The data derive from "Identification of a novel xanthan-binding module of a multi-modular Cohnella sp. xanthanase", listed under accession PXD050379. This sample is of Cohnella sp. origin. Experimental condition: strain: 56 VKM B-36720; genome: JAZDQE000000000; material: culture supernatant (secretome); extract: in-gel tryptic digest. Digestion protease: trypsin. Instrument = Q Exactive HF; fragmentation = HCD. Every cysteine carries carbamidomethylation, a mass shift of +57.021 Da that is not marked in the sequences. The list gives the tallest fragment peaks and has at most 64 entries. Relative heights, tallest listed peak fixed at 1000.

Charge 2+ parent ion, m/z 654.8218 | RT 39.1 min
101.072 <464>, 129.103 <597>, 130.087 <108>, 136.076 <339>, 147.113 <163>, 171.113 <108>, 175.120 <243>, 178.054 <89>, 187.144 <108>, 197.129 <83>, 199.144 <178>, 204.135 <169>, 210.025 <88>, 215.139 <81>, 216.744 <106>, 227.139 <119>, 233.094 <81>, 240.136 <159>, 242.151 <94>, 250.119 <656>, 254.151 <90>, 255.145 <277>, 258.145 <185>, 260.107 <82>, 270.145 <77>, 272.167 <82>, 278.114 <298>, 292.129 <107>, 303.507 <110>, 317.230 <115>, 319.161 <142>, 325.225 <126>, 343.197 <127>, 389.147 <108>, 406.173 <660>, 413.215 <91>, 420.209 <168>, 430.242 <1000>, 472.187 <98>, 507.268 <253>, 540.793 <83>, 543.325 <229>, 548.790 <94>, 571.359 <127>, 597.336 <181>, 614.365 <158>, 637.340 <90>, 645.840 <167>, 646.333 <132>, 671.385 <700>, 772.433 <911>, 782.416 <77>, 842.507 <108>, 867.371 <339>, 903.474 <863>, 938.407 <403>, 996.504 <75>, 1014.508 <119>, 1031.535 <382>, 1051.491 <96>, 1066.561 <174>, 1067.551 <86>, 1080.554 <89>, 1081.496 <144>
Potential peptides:
#1 VGTIAGCMVTDGK [0.99]
Monoisotopic mass: 1307.6214 Da
Share of listed intensity explained: 18%
Backbone bonds with an ion: 7 of 12
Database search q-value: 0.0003
Neutral mass: 1307.629 Da
Order not shown by the fragments: V1-T3, G6-V9
What each peak is:
129.103,a2
938.407,y9
867.371,y8
258.145,b3
204.135,y2
420.209,y4
147.113,y1
240.136,b3-H2O
319.161,y3
130.087,y1-NH3
1051.491,y10